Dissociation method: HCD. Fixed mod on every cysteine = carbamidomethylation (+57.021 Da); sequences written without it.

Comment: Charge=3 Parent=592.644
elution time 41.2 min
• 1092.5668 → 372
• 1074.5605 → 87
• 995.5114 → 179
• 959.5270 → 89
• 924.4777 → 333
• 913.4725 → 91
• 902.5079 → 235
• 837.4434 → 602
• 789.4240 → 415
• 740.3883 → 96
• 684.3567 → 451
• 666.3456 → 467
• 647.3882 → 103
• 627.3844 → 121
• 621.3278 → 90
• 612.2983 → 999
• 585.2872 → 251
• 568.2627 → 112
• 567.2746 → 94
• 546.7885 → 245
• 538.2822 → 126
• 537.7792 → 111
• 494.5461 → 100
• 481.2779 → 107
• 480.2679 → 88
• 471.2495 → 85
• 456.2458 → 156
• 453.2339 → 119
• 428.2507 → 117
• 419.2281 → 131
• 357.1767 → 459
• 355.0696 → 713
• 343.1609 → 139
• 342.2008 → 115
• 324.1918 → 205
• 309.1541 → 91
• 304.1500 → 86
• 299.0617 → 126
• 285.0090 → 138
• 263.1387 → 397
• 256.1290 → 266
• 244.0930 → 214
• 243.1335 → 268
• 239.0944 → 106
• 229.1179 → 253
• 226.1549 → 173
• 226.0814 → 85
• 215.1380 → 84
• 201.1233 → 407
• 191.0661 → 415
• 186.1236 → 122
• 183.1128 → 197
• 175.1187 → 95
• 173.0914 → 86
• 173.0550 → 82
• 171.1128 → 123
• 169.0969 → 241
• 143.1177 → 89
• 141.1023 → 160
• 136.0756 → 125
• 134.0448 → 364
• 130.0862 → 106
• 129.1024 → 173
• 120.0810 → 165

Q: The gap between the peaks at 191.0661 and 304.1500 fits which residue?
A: The distance between the peaks is 113.0839, which fits the residue mass of leucine or isoleucine (L/I), 113.0841.

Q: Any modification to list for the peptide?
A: No reportable modification.

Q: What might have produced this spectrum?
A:
#1 EVLENVPASPKPPNLGD | 0.99

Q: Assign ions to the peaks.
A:
134.0448  y1
141.1023  internal PA-CO
143.1177  internal LG-CO
169.0969  internal PA
171.1128  internal LG
173.0550  y2-H2O
191.0661  y2
201.1233  a2
215.1380  internal LE-CO
226.0814  internal EN-H2O
226.1549  internal PK
229.1179  b2
243.1335  internal LE
244.0930  internal EN
256.1290  internal PAS
304.1500  y3
309.1541  internal PPN
324.1918  b3-H2O
342.2008  b3
343.1609  internal ENV
357.1767  internal LEN
419.2281  y8 2+
453.2339  b4-H2O
456.2458  internal VLEN
471.2495  b4
481.2779  internal PASPK
537.7792  y11-H2O 2+
538.2822  y11-H2O 2+ iso1
546.7885  y11 2+
567.2746  b5-H2O
568.2627  b5-NH3
585.2872  b5
612.2983  y6
647.3882  internal PKPPNL
666.3456  b6-H2O
684.3567  b6
740.3883  y7
837.4434  y8
924.4777  y9
995.5114  y10
1074.5605  y11-H2O
1092.5668  y11